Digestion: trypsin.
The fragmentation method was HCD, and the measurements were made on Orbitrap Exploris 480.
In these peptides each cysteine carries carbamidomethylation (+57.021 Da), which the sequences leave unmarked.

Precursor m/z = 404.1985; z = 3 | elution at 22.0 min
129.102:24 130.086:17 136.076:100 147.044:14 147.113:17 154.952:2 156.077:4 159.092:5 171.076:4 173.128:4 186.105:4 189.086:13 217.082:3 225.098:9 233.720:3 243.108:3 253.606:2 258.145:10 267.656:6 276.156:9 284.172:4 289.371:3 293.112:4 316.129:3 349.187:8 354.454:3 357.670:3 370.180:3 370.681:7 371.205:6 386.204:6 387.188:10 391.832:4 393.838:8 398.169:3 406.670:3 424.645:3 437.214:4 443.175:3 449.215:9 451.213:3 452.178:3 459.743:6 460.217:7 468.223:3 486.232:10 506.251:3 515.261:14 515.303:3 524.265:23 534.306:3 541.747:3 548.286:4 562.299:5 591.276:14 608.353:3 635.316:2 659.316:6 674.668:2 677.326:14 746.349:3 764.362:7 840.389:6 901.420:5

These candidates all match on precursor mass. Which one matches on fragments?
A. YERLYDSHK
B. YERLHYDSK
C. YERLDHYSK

The answer is A, YERLYDSHK. Number of matched b and y ions: 11 for A, 6 for B and 7 for C.

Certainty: 0.99
Peak labels: 136.076 (Imm-Y); 129.102 (y1-H2O); 524.265 (y8++); 147.113 (y1); 130.086 (y1-NH3); 515.261 (y8-H2O++); 486.232 (y4); 225.098 (SH internal); 449.215 (b3); 371.205 (y3); 840.389 (b6); 459.743 (y7++); 562.299 (b4); 293.112 (b2); 548.286 (RLYD internal); 284.172 (y2); 186.105 (y3++); 534.306 (a4); 468.223 (y4-H2O)